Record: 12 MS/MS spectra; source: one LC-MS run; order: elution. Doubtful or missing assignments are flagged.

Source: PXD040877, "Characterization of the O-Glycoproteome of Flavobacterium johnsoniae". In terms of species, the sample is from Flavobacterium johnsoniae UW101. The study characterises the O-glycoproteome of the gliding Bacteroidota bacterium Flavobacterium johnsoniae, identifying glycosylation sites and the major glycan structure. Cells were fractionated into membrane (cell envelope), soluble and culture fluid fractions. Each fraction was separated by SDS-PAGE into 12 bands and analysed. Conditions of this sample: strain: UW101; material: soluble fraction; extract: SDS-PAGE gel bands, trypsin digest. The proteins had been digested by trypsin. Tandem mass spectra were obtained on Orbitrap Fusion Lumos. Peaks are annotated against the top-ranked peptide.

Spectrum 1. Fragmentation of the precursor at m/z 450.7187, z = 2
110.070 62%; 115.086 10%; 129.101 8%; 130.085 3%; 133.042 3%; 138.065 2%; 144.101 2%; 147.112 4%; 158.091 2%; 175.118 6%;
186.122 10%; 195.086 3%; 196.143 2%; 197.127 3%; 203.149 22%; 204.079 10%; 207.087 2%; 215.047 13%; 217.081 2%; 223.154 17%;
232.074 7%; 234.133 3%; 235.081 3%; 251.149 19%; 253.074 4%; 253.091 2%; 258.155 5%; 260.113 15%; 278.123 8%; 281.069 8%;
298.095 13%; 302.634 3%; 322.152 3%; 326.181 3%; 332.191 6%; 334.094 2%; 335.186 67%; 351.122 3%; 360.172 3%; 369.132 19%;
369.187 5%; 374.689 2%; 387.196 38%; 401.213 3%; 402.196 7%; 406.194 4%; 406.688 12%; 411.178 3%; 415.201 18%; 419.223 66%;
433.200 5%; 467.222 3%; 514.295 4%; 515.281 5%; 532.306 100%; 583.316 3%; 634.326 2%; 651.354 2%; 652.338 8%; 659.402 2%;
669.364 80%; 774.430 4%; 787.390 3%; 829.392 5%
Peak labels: 203.149 [y1+ +R(+28.03)], 332.191 [y2+ +E], 419.223 [y3+ +S], 532.306 [y4+ +L], 669.364 [y5+ +H], 335.186 [y5++], 829.392 [y6+ +C(+57.02)], 415.201 [y6++], 232.074 [b2+ +AC(+57.02)], 369.132 [b3+ +H], 186.122 [y1-NH3+], 401.213 [y3-H2O+], 402.196 [y3-NH3+], 514.295 [y4-H2O+], 515.281 [y4-NH3+], 651.354 [y5-H2O+], 652.338 [y5-NH3+], 326.181 [y5-H2O++], 406.194 [y6-H2O++], 406.688 [y6-NH3++], 351.122 [b3-H2O+], 204.079 [a2+], 217.081 [internal SE], 223.154 [internal HL-CO], 251.149 [internal HL], 298.095 [internal C(+57.02)H], 411.178 [internal C(+57.02)HL], 467.222 [internal HLSE], 110.070 [Imm-H], 133.042 [Imm-C(cam)]
Ranked matches: {"AC(+57.02)HLSER(+28.03)": "fairly high"}
Protein: Biotin carboxylase (Fjoh_0644, A5FM87); Organism: Flavobacterium johnsoniae

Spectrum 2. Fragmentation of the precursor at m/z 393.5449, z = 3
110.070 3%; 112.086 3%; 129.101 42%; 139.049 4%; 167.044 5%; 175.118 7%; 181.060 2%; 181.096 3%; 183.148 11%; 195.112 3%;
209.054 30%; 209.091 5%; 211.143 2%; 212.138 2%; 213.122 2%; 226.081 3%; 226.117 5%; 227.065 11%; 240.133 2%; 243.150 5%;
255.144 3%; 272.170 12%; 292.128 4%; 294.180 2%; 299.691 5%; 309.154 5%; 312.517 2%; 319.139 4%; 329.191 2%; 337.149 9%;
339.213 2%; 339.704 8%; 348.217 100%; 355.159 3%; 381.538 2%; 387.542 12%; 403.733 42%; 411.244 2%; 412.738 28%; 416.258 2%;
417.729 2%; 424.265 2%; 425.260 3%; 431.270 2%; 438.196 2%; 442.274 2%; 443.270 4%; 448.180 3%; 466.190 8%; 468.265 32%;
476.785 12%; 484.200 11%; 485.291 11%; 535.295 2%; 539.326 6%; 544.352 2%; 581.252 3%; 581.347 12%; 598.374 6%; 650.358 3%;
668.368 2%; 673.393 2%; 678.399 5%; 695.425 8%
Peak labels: 175.118 [y1+ +R], 272.170 [y2+ +P], 485.291 [y4+ +GR], 243.150 [y4++], 598.374 [y5+ +I], 299.691 [y5++], 695.425 [y6+ +P], 348.217 [y6++], 412.738 [y7++ +E], 476.785 [y8++ +K], 227.065 [b2+ +EN(-17.03)], 355.159 [b3+ +K], 484.200 [b4+ +E], 581.252 [b5+ +P], 255.144 [y2-NH3+], 411.244 [y3-NH3+], 468.265 [y4-NH3+], 581.347 [y5-NH3+], 678.399 [y6-NH3+], 339.704 [y6-NH3++], 403.733 [y7-H2O++], 209.054 [b2-H2O+], 337.149 [b3-H2O+], 466.190 [b4-H2O+], 387.542 [precursor-H2O+++], 183.148 [internal PI-CO], 211.143 [internal PI], 226.117 [internal N(-17.03)K], 424.265 [internal PIGR], 112.086 [Imm-R-NH3]
Ranked matches: {"EN(-17.03)KEPIGRPR": "medium"}

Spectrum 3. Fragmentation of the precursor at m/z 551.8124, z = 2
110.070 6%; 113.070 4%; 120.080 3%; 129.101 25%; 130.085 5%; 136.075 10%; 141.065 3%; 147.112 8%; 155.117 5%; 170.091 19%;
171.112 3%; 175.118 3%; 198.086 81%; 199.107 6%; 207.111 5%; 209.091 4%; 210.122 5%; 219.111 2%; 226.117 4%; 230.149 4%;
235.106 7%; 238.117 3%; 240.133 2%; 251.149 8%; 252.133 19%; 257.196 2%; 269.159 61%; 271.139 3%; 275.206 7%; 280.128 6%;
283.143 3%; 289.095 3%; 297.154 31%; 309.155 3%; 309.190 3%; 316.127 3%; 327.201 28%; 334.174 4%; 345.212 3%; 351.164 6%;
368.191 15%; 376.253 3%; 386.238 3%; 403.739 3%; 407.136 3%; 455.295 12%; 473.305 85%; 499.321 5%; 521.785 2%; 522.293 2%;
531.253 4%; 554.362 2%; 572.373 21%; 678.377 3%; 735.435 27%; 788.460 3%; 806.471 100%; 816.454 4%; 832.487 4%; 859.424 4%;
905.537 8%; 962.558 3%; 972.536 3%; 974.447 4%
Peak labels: 147.112 [y1+ +K], 275.206 [y2+ +K], 376.253 [y3+ +T], 473.305 [y4+ +P], 572.373 [y5+ +V], 735.435 [y6+ +Y], 806.471 [y7+ +A], 403.739 [y7++], 905.537 [y8+ +V], 962.558 [y9+ +G], 141.065 [b1+ +(+26.02)-N], 198.086 [b2+ +G], 297.154 [b3+ +V], 368.191 [b4+ +A], 531.253 [b5+ +Y], 129.101 [y1-H2O+], 130.085 [y1-NH3+], 257.196 [y2-H2O+], 455.295 [y4-H2O+], 554.362 [y5-H2O+], 788.460 [y7-H2O+], 280.128 [b3-NH3+], 351.164 [b4-NH3+], 113.070 [a1+], 170.091 [a2+], 269.159 [a3+], 171.112 [internal VA], 199.107 [internal PT], 207.111 [internal AY-CO], 230.149 [internal TK], 235.106 [internal AY], 309.190 [internal PTK-H2O], 327.201 [internal PTK], 334.174 [internal VAY], 136.075 [Imm-Y]
Ranked matches: {"(+26.02)-NGVAYVPTKK": "fairly high"}
Protein: Aminopeptidase (Fjoh_1152, A5FKT5); Organism: Flavobacterium johnsoniae

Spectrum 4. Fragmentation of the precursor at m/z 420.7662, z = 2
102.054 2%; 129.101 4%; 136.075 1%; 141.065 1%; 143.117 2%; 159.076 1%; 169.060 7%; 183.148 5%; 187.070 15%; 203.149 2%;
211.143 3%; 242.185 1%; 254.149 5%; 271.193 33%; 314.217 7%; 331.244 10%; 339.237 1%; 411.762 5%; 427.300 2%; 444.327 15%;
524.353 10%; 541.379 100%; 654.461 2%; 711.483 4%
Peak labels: 203.149 [y1+ +R(+28.03)], 331.244 [y2+ +K], 444.327 [y3+ +L], 541.379 [y4+ +P], 271.193 [y4++], 654.461 [y5+ +I], 711.483 [y6+ +G], 187.070 [b2+ +EG], 314.217 [y2-NH3+], 427.300 [y3-NH3+], 524.353 [y4-NH3+], 169.060 [b2-H2O+], 102.054 [a1+], 159.076 [a2+], 411.762 [precursor-H2O++], 183.148 [internal IP-CO], 211.143 [internal IP], 242.185 [internal LK], 339.237 [internal PLK]
Ranked matches: {"EGIPLKR(+28.03)": "medium", "EGIPLK(+28.03)R": "very low"}
Localization is not certain.
Protein: 3-oxoacyl-[acyl-carrier-protein] reductase (Fjoh_2889, A5FFW2); Organism: Flavobacterium johnsoniae

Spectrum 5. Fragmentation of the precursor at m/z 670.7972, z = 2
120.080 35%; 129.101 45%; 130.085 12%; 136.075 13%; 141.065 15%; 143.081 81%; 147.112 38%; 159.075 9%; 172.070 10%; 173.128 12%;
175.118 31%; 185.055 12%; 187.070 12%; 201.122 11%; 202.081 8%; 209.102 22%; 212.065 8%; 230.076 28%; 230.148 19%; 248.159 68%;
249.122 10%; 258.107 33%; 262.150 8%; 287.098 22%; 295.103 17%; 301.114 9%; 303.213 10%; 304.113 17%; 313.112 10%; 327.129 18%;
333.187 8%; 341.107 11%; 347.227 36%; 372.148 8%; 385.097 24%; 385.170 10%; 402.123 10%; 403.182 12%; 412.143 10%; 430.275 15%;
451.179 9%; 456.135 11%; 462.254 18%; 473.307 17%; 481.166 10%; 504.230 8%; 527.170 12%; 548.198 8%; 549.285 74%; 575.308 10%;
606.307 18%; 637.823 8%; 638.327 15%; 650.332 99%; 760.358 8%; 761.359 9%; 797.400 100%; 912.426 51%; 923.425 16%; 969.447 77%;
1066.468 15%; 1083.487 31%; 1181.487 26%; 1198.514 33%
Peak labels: 147.112 [y1+ +K], 248.159 [y2+ +T], 347.227 [y3+ +V], 462.254 [y4+ +D], 549.285 [y5+ +S], 650.332 [y6+ +T], 797.400 [y7+ +F], 912.426 [y8+ +D], 969.447 [y9+ +G], 1083.487 [y10+ +N], 1198.514 [y11+ +N(+0.98)], 143.081 [b2+ +AA], 258.107 [b3+ +N(+0.98)], 372.148 [b4+ +N], 129.101 [y1-H2O+], 130.085 [y1-NH3+], 230.148 [y2-H2O+], 1066.468 [y10-NH3+], 1181.487 [y11-NH3+], 412.143 [b5-NH3+], 527.170 [b6-NH3+], 159.075 [internal AN(+0.98)-CO], 172.070 [internal NG], 173.128 [internal VT-CO], 187.070 [internal AN(+0.98)], 201.122 [internal VT], 202.081 [internal N(+0.98)N-CO], 230.076 [internal N(+0.98)N], 249.122 [internal FT], 287.098 [internal N(+0.98)NG], 301.114 [internal AN(+0.98)N], 304.113 [internal TSD], 402.123 [internal N(+0.98)NGD], 403.182 [internal TSDV], 451.179 [internal DFTS], 120.080 [Imm-F]
Ranked matches: {"AAN(+0.98)NGDFTSDVTK": "high"}
Protein: Dipeptidyl-peptidase (Fjoh_0416, A5FMW8); Organism: Flavobacterium johnsoniae

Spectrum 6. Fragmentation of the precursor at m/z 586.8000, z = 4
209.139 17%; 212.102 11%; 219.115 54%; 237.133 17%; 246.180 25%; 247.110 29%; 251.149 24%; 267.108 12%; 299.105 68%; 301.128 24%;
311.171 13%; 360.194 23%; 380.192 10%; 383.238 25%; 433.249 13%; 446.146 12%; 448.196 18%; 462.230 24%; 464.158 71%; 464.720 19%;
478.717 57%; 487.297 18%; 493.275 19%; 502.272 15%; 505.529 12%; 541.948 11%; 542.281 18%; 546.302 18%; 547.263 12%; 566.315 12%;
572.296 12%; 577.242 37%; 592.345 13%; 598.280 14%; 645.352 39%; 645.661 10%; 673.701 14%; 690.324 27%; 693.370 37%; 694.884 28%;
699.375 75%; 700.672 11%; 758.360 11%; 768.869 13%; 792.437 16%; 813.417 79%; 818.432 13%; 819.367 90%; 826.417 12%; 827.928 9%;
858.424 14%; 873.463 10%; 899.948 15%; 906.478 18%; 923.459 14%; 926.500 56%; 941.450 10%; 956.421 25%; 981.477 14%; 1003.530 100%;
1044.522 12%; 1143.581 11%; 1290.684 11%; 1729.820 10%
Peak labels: 246.180 [y2+ +VK], 383.238 [y3+ +H], 546.302 [y4+ +Y], 693.370 [y5+ +F], 792.437 [y6+ +V], 906.478 [y7+ +N], 1003.530 [y8+ +P], 502.272 [y8++], 566.315 [y9++ +K], 645.352 [y11++ +GT], 694.884 [y12++ +V], 827.928 [y14++ +EH], 464.158 [b3+ +M(+15.99)YH(+15.99)], 577.242 [b4+ +L], 690.324 [b5+ +L], 819.367 [b6+ +E], 956.421 [b7+ +H], 478.717 [b7++], 826.417 [b14++], 899.948 [b15++ +F], 981.477 [b16++ +Y], 446.146 [b3-H2O+], 598.280 [b10-H2O++], 209.139 [internal HV-CO], 212.102 [internal PN], 237.133 [internal HV], 267.108 [internal EH], 301.128 [internal YH], 311.171 [internal PNV], 380.192 [internal LEH], 448.196 [internal FYH], 493.275 [internal LLEH], 547.263 [internal VFYH], 758.360 [internal PNVFYH]
Ranked matches: {"M(+15.99)YH(+15.99)LLEHVGTKPNVFYHVK": "medium"}

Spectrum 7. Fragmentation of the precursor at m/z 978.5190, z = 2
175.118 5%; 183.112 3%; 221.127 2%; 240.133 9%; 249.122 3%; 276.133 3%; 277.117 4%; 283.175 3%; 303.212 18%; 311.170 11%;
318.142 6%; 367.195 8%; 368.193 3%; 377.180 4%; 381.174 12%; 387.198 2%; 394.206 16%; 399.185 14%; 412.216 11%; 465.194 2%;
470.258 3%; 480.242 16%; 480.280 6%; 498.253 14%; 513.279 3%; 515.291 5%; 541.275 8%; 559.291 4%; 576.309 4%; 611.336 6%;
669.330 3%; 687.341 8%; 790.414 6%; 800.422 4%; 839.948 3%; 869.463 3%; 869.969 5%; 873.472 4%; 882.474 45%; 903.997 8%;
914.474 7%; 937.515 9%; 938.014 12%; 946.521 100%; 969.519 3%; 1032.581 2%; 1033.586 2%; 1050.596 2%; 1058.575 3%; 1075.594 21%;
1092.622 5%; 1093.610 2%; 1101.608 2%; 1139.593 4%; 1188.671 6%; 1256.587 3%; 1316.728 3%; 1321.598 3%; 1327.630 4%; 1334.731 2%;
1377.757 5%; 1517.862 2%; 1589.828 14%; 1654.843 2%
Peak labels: 303.212 [y2+ +RK], 515.291 [y4+ +PD], 183.112 [b2+ +(+26.02)-VG], 240.133 [b3+ +G], 311.170 [b4+ +A], 412.216 [b5+ +T], 687.341 [b7+ +FQ], 800.422 [b8+ +I], 1092.622 [y9-CH4SO+], 1139.593 [y9-NH3+], 394.206 [b5-H2O+], 541.275 [b6-H2O+], 669.330 [b7-H2O+], 1377.757 [b13-CH4SO+], 1589.828 [b15-CH4SO+], 283.175 [a4+], 946.521 [precursor-CH4SO++], 969.519 [precursor-H2O++], 377.180 [internal TFQ]
Ranked matches: {"(+26.02)-VGGATFQIPM(+15.99)QIRPDRK": "fairly high"}
Protein: Small ribosomal subunit protein uS7 (rpsG, A5FMY4); Organism: Flavobacterium johnsoniae

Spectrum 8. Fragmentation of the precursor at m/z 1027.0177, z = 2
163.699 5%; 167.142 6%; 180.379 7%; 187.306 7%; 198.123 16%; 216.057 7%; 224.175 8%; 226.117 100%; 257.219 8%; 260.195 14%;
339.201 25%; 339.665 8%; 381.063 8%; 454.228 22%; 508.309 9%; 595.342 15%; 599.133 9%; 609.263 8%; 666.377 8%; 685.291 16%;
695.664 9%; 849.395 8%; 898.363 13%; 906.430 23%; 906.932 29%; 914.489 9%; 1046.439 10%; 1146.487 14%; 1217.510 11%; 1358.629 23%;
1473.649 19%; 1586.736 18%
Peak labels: 260.195 [y2+ +LK], 508.309 [y4+ +TF], 595.342 [y5+ +S], 666.377 [y6+ +A], 914.489 [y8+ +FT], 1358.629 [y12+], 1473.649 [y13+ +D], 1586.736 [y14+ +I], 906.430 [y16++ +PQ], 849.395 [y15-NH3++], 224.175 [b2-H2O+], 339.201 [internal LPQ], 454.228 [internal PQID], 906.932 [y16++ 13C]
Ranked matches: {"KLPQIDGSM(+31.99)HFTASTFLK": "fairly high"}
Protein: Glycosyl hydrolase-like 10 domain-containing protein (Fjoh_4809, A5FAG6); Organism: Flavobacterium johnsoniae

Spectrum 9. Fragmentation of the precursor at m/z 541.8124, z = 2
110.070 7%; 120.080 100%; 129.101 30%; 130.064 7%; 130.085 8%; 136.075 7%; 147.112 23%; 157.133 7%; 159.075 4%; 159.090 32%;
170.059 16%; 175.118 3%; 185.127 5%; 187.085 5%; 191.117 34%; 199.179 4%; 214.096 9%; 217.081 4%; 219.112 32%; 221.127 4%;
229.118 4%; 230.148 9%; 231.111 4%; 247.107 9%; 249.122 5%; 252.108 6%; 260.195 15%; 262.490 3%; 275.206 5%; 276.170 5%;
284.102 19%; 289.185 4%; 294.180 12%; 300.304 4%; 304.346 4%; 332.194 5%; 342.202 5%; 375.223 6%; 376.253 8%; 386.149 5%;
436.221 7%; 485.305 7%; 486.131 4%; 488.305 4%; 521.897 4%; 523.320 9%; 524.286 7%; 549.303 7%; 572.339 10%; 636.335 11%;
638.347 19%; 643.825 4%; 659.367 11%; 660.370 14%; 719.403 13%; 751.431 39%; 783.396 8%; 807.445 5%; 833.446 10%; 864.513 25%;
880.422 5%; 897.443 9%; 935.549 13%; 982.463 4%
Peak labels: 147.112 [y1+ +K], 275.206 [y2+ +K], 376.253 [y3+ +T], 523.320 [y4+ +F], 638.347 [y5+ +D], 751.431 [y6+ +L], 864.513 [y7+ +I], 935.549 [y8+ +A], 219.112 [b2+ +FA], 332.194 [b3+ +I], 129.101 [y1-H2O+], 130.085 [y1-NH3+], 191.117 [a2+], 157.133 [internal AI-CO], 185.127 [internal AI], 221.127 [internal FT-CO], 229.118 [internal LD], 230.148 [internal TK], 231.111 [internal FT-H2O], 249.122 [internal FT], 342.202 [internal ILD], 120.080 [Imm-F]
Ranked matches: {"FAILDFTKK": "high"}
Protein: Phosphoenolpyruvate carboxykinase (ATP) (pckA, A5FK68); Organism: Flavobacterium johnsoniae

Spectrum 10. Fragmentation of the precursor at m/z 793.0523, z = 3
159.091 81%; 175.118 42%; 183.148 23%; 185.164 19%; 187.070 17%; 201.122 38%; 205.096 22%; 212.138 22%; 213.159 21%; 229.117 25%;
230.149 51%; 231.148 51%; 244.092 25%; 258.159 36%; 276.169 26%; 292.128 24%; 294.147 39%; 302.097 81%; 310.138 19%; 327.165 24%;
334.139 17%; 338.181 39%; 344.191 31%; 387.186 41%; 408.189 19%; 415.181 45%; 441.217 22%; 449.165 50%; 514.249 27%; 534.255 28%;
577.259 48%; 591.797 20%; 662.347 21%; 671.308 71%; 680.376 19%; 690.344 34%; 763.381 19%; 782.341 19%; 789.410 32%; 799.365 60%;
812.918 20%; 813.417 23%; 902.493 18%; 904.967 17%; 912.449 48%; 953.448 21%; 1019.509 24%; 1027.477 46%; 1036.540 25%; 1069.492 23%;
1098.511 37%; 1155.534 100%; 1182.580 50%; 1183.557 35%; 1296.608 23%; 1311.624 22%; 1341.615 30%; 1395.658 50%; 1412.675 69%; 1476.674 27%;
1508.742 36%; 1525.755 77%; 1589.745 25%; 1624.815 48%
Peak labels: 175.118 [y1+ +R], 441.217 [y3+ +HE], 671.308 [y5+ +SE(+14.02)], 799.365 [y6+ +Q], 912.449 [y7+ +L], 1027.477 [y8+ +D], 1098.511 [y9+ +A], 1155.534 [y10+ +G], 1341.615 [y11+ +W], 276.169 [b2+ +KF], 680.376 [b5+ +QYL], 1036.540 [b8+ +INE], 782.341 [y6-NH3+], 258.159 [b2-H2O+], 1019.509 [b8-NH3+], 244.092 [internal GAD], 159.091 [Imm-W]
Ranked matches: {"KFQYLINEWGADLQSE(+14.02)HER": "fairly high"}
Protein: Asparagine--tRNA ligase (asnC, A5FME6); Organism: Flavobacterium johnsoniae

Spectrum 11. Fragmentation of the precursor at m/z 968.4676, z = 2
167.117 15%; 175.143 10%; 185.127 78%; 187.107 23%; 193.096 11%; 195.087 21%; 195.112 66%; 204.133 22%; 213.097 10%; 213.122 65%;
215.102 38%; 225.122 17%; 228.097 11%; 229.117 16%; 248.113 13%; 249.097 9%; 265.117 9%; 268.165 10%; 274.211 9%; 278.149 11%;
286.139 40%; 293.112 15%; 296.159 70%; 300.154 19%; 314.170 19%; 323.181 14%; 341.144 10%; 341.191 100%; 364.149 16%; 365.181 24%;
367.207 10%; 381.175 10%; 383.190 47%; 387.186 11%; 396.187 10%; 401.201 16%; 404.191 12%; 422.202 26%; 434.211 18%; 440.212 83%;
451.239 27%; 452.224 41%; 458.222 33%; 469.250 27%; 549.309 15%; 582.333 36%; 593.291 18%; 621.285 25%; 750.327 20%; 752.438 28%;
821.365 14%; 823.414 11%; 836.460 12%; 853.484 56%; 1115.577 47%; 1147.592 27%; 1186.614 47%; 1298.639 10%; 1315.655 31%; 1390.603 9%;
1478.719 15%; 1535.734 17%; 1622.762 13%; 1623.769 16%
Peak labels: 204.133 [y2+ +GK], 341.191 [y3+ +H], 469.250 [y4+ +Q], 582.333 [y5+ +L], 752.438 [y7+ +GL], 853.484 [y8+ +T], 1115.577 [y10+ +FD], 1186.614 [y11+ +A], 1315.655 [y12+ +E], 1478.719 [y13+ +Y], 1535.734 [y14+ +G], 1622.762 [y15+ +S], 213.122 [b2+ +(+26.02)-VS], 314.170 [b3+ +T], 401.201 [b4+ +S], 458.222 [b5+ +G], 621.285 [b6+ +Y], 750.327 [b7+ +E], 821.365 [b8+ +A], 187.107 [y2-NH3+], 323.181 [y3-H2O+], 451.239 [y4-H2O+], 452.224 [y4-NH3+], 836.460 [y8-NH3+], 1298.639 [y12-NH3+], 195.112 [b2-H2O+], 296.159 [b3-H2O+], 383.190 [b4-H2O+], 440.212 [b5-H2O+], 185.127 [a2+], 593.291 [a6+], 195.087 [internal HG], 265.117 [internal YE-CO], 293.112 [internal YE], 364.149 [internal YEA], 387.186 [internal DTGL], 1623.769 [y15+ 13C]
Ranked matches: {"(+26.02)-VSTSGYEAFDTGLLQHGK": "fairly high"}
Protein: 3-hydroxyacyl-CoA dehydrogenase, NAD-binding (Fjoh_4753, A5FAL7); Organism: Flavobacterium johnsoniae

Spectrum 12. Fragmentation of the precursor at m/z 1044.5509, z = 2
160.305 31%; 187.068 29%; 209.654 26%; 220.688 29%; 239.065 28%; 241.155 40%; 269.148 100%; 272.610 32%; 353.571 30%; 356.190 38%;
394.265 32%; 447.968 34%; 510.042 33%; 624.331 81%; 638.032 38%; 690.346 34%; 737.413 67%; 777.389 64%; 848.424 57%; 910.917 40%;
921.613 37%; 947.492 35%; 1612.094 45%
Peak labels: 777.389 [y7+], 848.424 [y8+ +A], 947.492 [y9+ +V], 269.148 [b2+ +(+26.02)-IE], 624.331 [b5+ +INQ], 737.413 [b6+ +L], 241.155 [a2+], 356.190 [internal INQ]
Ranked matches: {"(+26.02)-IEINQLLQYVAPSFNANK": "low"}